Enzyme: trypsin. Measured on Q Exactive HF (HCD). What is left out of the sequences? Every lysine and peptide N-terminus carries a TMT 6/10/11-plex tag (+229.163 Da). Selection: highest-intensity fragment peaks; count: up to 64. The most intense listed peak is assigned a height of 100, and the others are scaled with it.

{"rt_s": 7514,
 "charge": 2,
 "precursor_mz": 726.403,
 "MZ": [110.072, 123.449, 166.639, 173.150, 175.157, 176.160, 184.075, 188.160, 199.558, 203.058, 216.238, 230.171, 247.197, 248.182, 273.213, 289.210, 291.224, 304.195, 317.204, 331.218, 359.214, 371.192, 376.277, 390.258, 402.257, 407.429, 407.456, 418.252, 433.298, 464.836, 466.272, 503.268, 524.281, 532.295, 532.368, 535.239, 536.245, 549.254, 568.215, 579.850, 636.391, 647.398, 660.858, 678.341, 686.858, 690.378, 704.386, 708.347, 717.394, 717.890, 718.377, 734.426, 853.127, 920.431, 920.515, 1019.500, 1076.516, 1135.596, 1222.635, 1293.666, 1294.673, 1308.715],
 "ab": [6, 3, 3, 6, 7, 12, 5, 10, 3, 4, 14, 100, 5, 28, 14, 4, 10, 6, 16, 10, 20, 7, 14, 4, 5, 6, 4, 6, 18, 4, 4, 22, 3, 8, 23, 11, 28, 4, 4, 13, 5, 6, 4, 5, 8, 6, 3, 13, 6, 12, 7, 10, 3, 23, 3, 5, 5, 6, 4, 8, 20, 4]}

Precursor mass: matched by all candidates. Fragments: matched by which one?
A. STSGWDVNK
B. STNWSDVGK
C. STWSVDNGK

Answer: B (STNWSDVGK). Matching the b and y ions to the spectrum gives 5 for A, 14 for B and 7 for C.

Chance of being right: 99%
Ions assigned: whole tag at 230.171; a1 at 289.210; b1 at 317.204; y1 at 376.277; a2 at 390.258; b2 at 418.252; y2 at 433.298; b3 at 532.295; y3 at 532.368; y4 at 647.398; a4 at 690.378; prec-H2O(2+) at 717.394; prec-NH3(2+) at 717.890; b4 at 718.377; y5 at 734.426; b6 at 920.431; y6 at 920.515; b7 at 1019.500; b8 at 1076.516; y8 at 1135.596